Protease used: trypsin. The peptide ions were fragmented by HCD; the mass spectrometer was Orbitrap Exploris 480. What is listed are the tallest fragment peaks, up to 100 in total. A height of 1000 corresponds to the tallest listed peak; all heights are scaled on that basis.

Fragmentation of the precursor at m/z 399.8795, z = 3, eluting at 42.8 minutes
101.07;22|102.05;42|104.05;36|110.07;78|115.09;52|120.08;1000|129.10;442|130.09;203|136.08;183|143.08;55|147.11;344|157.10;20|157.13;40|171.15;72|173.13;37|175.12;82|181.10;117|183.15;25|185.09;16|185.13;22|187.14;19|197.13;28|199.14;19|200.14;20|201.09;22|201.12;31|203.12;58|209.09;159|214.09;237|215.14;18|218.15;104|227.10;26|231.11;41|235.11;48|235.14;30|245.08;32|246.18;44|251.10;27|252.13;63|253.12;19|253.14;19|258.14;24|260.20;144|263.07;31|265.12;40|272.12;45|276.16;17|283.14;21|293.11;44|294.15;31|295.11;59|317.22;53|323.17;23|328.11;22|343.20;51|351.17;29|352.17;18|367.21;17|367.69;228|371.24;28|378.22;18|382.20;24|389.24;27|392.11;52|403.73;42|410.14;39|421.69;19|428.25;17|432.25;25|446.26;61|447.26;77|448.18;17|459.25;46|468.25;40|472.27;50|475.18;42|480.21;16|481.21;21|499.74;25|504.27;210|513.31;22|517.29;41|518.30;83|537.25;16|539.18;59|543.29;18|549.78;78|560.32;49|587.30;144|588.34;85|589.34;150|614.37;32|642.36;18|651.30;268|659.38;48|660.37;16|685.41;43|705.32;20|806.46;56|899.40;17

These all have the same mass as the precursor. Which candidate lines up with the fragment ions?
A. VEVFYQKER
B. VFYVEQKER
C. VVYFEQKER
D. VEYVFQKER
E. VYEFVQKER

The answer is E. Matching b and y ions: 4 for A, 4 for B, 5 for C, 6 for D and 8 for E.

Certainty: almost certain
Peak labels:
101.07: Q immonium
102.05: E immonium
120.08: F immonium
136.08: Y immonium
175.12: y1
235.14: a2
403.73: y6²⁺
432.25: y3
459.25: y7-H2O²⁺
468.25: y7²⁺
543.29: y4-NH3
549.78: y8²⁺
560.32: y4
642.36: y5-NH3
659.38: y5
806.46: y6